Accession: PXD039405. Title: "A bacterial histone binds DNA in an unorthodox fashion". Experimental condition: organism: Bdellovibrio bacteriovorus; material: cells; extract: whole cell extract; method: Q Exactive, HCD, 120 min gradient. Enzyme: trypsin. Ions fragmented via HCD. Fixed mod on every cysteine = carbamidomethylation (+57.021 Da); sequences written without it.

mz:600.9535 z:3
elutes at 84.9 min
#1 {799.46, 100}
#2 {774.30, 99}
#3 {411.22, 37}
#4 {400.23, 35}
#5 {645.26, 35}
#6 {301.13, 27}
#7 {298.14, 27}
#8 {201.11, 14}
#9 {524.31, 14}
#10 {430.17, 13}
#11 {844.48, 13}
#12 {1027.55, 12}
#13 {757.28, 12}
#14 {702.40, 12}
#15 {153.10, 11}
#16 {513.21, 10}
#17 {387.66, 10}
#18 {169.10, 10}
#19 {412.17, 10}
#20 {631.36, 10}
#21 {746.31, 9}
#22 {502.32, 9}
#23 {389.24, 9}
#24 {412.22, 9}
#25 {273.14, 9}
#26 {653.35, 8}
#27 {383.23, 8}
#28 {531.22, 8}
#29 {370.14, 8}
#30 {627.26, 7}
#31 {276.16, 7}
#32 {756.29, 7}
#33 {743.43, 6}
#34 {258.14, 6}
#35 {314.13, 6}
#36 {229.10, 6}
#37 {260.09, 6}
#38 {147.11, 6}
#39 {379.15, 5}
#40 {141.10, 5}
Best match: HYETNEPMPAELIEK
Reliability: 99%
Formula: C79H121N19O27S
Mass error: -0.7 ppm
Intensity explained: 88%
Protein: Peptidase M3 (B9G79_03510, A0A1Z3ND55)
Location: 522-536
Species: Bdellovibrio bacteriovorus
Interpreted peaks:
* 141.10 = int. PA-CO
* 147.11 = y1
* 169.10 = int. PA
* 201.11 = int. PM-CO
* 229.10 = int. PM
* 258.14 = y2-H2O
* 273.14 = a2
* 276.16 = y2
* 298.14 = int. PAE
* 301.13 = b2
* 314.13 = b5-H2O^2
* 379.15 = b6-NH3^2
* 387.66 = b6^2
* 389.24 = y3
* 400.23 = y7^2
* 411.22 = int. PAEL
* 430.17 = b3
* 502.32 = y4
* 513.21 = b4-H2O
* 524.31 = int. PAELI
* 531.22 = b4
* 631.36 = y5
* 645.26 = b5
* 653.35 = int. PAELIE
* 702.40 = y6
* 746.31 = a6
* 756.29 = b6-H2O
* 757.28 = b6-NH3
* 774.30 = b6
* 799.46 = y7
* 1027.55 = y9